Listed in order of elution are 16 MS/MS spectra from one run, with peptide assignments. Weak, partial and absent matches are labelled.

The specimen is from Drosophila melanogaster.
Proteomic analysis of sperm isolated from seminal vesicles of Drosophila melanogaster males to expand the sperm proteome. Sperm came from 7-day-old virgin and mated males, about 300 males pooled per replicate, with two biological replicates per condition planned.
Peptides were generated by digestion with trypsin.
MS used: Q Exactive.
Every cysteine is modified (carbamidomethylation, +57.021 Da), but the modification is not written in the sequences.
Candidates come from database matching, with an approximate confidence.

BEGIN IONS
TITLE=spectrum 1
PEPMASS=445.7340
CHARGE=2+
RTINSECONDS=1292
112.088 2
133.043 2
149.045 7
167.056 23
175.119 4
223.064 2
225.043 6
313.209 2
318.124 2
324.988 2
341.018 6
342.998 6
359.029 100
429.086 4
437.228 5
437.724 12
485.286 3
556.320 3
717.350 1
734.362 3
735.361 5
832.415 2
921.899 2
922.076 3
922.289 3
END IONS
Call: RSVAAACR - strong
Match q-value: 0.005
Source protein: Cytosol aminopeptidase (S-Lap1, Q9VSM6)
Species: Drosophila melanogaster
Stretches of unproven order: S2-A5
Assigned peaks:
* 112.088 = immonium R-NH3
* 133.043 = immonium C(cam)
* 175.119 = y1
* 318.124 = y2-NH3
* 437.228 = p-NH3++
* 485.286 = b5
* 556.320 = b6
* 734.362 = y7

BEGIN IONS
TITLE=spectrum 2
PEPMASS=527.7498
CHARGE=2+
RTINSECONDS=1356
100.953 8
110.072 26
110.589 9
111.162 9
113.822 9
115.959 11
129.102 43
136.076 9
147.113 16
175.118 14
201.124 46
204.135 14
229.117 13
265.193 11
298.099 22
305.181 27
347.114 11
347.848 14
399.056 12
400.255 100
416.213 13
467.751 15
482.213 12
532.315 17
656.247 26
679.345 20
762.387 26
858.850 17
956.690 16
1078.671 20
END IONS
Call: VEM[+15.9949]M[+15.9949]VQTGK - strong
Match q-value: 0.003
Stretches of unproven order: V1-E2, V5-Q6
Assigned peaks:
* 129.102 = y1-H2O
* 147.113 = y1
* 201.124 = a2
* 204.135 = y2
* 229.117 = b2
* 305.181 = y3
* 416.213 = y4-NH3
* 532.315 = y5
* 679.345 = y6
* 762.387 = y7-CH4SO

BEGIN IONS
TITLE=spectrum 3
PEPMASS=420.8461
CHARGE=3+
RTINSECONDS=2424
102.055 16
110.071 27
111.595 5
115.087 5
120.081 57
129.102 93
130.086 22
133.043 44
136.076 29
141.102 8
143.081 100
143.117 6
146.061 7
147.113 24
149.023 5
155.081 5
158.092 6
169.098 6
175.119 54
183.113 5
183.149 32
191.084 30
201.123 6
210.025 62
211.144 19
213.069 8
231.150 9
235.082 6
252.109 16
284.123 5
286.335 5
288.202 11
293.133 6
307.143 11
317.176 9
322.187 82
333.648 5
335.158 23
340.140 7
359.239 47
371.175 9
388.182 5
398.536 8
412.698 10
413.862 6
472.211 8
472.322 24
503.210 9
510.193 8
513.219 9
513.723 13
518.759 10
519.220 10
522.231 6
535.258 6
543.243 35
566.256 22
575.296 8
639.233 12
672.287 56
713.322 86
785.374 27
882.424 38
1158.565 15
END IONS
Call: SMCPLEACHR - strong
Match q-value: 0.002
Source protein: GH14707p (Dmel\CG10859, Q9VJY4)
Species: Drosophila melanogaster
Stretches of unproven order: S1-C3, C8-H9
Assigned peaks:
* 102.055 = immonium E
* 110.071 = immonium H
* 133.043 = immonium C(cam)
* 158.092 = y1-NH3
* 175.119 = y1
* 191.084 = a2
* 371.175 = int(CPL)
* 472.211 = y3
* 513.219 = y8-NH3++
* 543.243 = y4
* 672.287 = y5
* 785.374 = y6
* 882.424 = y7

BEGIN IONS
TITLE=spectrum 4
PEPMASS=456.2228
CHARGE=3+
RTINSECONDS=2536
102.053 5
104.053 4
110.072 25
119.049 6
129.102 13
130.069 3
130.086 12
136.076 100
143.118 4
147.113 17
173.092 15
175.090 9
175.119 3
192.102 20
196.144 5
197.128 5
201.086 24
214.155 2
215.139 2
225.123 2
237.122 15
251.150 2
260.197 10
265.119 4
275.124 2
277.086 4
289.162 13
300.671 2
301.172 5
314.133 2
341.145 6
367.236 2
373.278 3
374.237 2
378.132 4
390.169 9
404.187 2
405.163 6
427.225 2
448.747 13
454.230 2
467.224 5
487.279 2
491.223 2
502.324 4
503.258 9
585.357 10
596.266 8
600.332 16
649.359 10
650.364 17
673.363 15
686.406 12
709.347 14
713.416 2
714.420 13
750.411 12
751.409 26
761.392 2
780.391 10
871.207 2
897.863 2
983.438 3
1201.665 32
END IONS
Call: HHVLHHQSEDK - very weak
Assigned peaks:
* 110.072 = immonium H
* 129.102 = y1-H2O
* 130.086 = y1-NH3
* 147.113 = y1
* 275.124 = b2
* 487.279 = b4
* 761.392 = b6

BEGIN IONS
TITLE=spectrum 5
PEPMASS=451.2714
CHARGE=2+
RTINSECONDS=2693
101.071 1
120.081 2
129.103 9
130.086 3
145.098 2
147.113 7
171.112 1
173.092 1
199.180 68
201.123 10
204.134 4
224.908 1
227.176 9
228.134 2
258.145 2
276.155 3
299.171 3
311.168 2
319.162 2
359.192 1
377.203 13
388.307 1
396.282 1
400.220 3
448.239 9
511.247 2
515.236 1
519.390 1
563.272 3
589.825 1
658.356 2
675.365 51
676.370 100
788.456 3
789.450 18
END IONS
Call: LIGGLATEK - very strong
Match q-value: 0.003
Source protein: Male fertility factor kl5 (kl-5, Q5LJN5)
Species: Drosophila melanogaster
Stretches of unproven order: G3-L5
Assigned peaks:
* 129.103 = y1-H2O
* 130.086 = y1-NH3
* 145.098 = int(AT-CO)
* 147.113 = y1
* 171.112 = int(IG)
* 173.092 = int(AT)
* 199.180 = a2
* 227.176 = b2
* 228.134 = int(IGG)
* 258.145 = y2-H2O
* 276.155 = y2
* 299.171 = int(GGLA)
* 359.192 = y3-H2O
* 377.203 = y3
* 448.239 = y4
* 675.365 = y7
* 788.456 = y8

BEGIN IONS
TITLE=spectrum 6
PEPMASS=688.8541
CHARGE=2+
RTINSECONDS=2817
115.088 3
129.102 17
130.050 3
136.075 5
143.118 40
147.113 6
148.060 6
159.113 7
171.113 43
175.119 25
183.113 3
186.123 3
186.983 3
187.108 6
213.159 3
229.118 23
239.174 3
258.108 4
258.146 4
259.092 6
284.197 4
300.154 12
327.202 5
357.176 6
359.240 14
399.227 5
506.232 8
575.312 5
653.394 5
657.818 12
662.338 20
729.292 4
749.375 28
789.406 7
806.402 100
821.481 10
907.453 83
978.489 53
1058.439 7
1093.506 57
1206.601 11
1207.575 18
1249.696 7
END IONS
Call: none found

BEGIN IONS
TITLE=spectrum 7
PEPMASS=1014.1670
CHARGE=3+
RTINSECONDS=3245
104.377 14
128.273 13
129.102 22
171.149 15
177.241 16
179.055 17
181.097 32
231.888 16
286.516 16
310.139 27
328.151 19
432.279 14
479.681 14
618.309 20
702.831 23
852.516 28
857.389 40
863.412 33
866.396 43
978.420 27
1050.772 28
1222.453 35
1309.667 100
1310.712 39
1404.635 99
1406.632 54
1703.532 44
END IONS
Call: VVTKPIVDPCAEPTEPTEVDASSSPDTAK - weak
Assigned peaks:
* 129.102 = y1-H2O
* 171.149 = a2
* 310.139 = int(EPT-H2O)
* 328.151 = int(EPT)
* 618.309 = y6
* 702.831 = y14++
* 852.516 = b8
* 857.389 = y17-H2O++
* 863.412 = y9
* 866.396 = y17++
* 978.420 = y10
* 1309.667 = b12
* 1404.635 = y14

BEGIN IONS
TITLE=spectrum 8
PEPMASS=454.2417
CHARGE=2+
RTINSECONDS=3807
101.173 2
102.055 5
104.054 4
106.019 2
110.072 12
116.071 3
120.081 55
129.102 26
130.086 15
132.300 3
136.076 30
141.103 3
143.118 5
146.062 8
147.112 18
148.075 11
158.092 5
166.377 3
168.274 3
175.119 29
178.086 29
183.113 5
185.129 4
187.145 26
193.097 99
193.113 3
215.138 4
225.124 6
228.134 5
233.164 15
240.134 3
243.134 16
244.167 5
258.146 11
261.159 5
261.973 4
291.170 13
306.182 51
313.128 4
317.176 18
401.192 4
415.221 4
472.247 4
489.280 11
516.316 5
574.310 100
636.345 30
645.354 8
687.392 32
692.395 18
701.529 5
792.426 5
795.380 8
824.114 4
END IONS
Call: none found

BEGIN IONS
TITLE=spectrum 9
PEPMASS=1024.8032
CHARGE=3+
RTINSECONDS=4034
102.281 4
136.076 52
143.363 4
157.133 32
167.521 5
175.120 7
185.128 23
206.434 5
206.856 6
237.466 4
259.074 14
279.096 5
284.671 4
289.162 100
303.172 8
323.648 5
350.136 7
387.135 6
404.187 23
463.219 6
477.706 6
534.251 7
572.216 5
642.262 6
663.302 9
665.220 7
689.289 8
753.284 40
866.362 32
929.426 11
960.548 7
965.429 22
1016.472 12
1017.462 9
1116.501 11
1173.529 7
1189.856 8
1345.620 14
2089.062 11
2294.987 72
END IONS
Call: no peptide assigned

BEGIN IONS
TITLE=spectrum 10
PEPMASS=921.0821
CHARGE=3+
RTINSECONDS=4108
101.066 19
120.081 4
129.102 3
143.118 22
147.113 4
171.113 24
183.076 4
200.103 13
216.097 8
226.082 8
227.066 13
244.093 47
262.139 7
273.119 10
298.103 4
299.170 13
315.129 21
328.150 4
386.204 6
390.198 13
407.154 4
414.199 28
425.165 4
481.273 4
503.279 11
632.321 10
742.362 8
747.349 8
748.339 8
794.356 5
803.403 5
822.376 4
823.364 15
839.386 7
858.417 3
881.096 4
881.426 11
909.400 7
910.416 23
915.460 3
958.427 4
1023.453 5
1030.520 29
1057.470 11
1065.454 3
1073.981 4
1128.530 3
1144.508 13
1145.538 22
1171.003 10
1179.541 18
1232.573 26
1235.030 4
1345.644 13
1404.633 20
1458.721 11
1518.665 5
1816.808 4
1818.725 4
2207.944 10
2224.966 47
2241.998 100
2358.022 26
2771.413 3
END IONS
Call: no peptide assigned

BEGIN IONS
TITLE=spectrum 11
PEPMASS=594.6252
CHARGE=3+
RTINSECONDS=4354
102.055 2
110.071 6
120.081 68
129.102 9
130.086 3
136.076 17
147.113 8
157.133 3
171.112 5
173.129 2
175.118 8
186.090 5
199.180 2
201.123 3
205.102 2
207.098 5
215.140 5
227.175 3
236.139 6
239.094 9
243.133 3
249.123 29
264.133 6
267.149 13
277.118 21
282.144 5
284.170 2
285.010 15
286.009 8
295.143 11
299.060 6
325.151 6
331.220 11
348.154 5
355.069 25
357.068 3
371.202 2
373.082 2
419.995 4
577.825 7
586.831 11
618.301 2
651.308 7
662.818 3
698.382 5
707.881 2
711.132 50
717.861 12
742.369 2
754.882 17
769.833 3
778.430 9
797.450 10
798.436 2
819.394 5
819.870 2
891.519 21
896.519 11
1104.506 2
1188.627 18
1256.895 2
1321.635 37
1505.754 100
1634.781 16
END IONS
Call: FEALSLECLCLDRR - moderate
Assigned peaks:
* 102.055 = immonium E
* 120.081 = immonium F
* 173.129 = int(LS-CO)
* 175.118 = y1
* 201.123 = int(LS)
* 215.140 = int(LE-CO)
* 243.133 = int(LE)
* 249.123 = a2
* 277.118 = b2
* 331.220 = y2
* 348.154 = b3
* 717.861 = y11++
* 1321.635 = y10
* 1505.754 = y12
* 1634.781 = y13

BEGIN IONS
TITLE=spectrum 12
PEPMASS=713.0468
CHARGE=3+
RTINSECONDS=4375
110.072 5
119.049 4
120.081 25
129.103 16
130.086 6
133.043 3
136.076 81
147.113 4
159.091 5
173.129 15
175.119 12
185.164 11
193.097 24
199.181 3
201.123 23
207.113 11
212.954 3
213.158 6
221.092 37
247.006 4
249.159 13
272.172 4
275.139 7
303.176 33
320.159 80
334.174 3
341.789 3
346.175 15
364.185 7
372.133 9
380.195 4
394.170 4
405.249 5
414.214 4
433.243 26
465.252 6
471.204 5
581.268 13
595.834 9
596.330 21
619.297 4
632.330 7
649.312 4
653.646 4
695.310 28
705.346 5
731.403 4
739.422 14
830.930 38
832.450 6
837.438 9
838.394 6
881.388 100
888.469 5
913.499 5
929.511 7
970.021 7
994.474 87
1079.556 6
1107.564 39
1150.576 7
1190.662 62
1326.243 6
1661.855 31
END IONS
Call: LSYLPNCVPPKEPLPWAR - strong
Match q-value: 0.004
Source protein: GH14048p (anon-WO0140519.212, Q9VE97)
Species: Drosophila melanogaster
Stretches of unproven order: L1-S2, P5-V8, P9-E12, P13-A17
Assigned peaks:
* 133.043 = immonium C(cam)
* 136.076 = immonium Y
* 159.091 = immonium W
* 173.129 = a2
* 175.119 = y1
* 201.123 = b2
* 346.175 = b3-H2O
* 364.185 = b3
* 372.133 = int(PNC)
* 471.204 = int(PNCV)
* 595.834 = y10++
* 739.422 = y6
* 830.930 = y14++
* 1190.662 = y10
Further peaks fit a co-eluting peptide: GYVIIWNYDQR (2+, m/z 713.86): b2 221.092, y2 303.176, b3 320.159, b4 433.243, y4 581.268, y5 695.310, y6 881.388, y7 994.474

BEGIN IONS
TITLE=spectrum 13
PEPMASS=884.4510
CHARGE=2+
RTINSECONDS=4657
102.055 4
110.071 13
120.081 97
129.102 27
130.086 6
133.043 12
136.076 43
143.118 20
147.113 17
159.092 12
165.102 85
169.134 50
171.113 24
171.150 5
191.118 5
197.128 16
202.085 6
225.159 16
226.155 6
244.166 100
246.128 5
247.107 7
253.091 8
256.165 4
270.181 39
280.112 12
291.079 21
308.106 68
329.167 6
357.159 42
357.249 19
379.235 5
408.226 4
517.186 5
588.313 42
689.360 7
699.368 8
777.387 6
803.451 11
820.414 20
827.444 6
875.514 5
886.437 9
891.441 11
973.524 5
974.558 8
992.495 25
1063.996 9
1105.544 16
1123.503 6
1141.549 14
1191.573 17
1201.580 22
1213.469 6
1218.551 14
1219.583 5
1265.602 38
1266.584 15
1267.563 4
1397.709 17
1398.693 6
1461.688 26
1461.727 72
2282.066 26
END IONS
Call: not identified

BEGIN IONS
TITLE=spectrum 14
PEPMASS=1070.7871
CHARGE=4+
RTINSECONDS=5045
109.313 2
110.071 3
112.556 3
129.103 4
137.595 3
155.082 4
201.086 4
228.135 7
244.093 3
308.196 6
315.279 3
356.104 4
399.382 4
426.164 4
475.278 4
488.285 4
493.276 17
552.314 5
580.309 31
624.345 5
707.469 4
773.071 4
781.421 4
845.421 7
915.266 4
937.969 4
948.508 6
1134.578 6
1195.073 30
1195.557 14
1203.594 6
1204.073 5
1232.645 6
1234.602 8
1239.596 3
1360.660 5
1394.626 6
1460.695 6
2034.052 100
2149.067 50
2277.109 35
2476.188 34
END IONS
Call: GGAPPLSPQQSLVQAEDQAQEDPIDQSLHQAQSEVLNQVK - weak
Assigned peaks:
* 110.071 = immonium H
* 129.103 = y1-H2O
* 201.086 = int(AE)
* 228.135 = int(VQ)
* 244.093 = int(DQ)
* 308.196 = int(PPL)
* 488.285 = y4
* 493.276 = b6
* 552.314 = a7
* 580.309 = b7
* 1195.073 = y21-NH3++
* 1203.594 = y21++
* 1232.645 = b13
* 1360.660 = y24++
* 1460.695 = y26++
* 2034.052 = y18
* 2149.067 = y19

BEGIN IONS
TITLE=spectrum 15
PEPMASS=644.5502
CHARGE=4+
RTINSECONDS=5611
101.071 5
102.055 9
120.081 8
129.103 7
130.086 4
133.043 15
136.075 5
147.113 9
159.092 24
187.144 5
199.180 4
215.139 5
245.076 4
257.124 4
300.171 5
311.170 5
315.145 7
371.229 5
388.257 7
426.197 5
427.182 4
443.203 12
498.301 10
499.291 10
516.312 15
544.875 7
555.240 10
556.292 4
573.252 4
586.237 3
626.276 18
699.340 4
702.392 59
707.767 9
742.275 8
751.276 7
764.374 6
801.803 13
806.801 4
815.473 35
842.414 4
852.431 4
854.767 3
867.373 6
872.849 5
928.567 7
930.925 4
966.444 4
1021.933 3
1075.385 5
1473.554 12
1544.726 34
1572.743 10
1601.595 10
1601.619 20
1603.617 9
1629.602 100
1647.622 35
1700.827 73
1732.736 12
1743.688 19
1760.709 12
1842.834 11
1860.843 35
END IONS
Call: unknown

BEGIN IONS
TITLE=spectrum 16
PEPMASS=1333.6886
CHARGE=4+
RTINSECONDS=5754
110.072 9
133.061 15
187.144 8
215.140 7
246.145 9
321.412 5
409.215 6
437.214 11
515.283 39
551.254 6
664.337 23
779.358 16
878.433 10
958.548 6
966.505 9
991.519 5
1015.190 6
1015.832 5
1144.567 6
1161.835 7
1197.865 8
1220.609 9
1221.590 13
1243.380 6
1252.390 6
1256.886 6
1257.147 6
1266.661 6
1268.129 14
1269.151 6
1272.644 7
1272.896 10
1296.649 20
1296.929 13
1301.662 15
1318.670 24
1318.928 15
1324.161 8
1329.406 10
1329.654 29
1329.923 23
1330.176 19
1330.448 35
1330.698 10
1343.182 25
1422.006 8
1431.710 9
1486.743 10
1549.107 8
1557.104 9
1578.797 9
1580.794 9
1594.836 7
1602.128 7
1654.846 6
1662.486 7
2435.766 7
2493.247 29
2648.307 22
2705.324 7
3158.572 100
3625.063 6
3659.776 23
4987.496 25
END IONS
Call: unassigned